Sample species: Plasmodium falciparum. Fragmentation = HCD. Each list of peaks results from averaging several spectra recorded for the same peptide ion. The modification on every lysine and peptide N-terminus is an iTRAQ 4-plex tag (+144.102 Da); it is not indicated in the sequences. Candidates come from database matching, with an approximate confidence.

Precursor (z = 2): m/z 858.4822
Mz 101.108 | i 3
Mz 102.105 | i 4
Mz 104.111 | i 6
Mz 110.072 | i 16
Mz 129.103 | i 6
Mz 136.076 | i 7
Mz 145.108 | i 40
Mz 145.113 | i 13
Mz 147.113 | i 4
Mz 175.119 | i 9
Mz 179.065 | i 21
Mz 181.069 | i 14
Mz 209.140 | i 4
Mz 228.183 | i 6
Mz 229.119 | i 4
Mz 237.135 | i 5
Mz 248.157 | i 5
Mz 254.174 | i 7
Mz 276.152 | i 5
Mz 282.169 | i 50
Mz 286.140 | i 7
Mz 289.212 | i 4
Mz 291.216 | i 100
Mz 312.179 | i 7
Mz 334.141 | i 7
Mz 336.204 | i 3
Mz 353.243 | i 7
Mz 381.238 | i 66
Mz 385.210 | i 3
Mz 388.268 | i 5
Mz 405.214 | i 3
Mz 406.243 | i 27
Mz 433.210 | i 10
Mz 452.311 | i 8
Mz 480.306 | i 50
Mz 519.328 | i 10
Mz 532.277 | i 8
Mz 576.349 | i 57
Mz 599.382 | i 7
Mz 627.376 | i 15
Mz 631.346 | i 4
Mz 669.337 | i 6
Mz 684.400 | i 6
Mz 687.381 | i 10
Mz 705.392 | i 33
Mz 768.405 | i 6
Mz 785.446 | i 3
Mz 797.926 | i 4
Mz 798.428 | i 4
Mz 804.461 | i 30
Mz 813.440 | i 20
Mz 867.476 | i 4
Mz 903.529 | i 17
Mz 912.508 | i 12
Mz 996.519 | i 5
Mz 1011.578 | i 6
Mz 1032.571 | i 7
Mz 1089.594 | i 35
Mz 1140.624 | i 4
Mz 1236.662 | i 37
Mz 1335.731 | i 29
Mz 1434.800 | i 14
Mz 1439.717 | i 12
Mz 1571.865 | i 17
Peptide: HVVFGEVVEGLDK
How sure: firm, 99%
Modifications: only the fixed ones | Molecular formula: C73[13C]6H126N18[15N]2O22 | Theoretical neutral mass: 1714.9498 Da | Intensity explained: 79%
Labelled peaks: imm H at 110.072, intact tag at 145.108, internal EV at 229.119, a1 at 254.174, b1 at 282.169, internal GEV at 286.140, y1 at 291.216, internal FGE at 334.141, a2 at 353.243, b2 at 381.238, internal GEVV at 385.210, y2 at 406.243, internal VFGE at 433.210, a3 at 452.311, b3 at 480.306, y3 at 519.328, y4 at 576.349, a4 at 599.382, b4 at 627.376, b5 at 684.400, y5-H2O at 687.381, y5 at 705.392, a6 at 785.446, y6 at 804.461, b6 at 813.440, y7 at 903.529, b7 at 912.508, b8 at 1011.578, y8 at 1032.571, y9 at 1089.594, b9 at 1140.624, y10 at 1236.662, y11 at 1335.731, y12 at 1434.800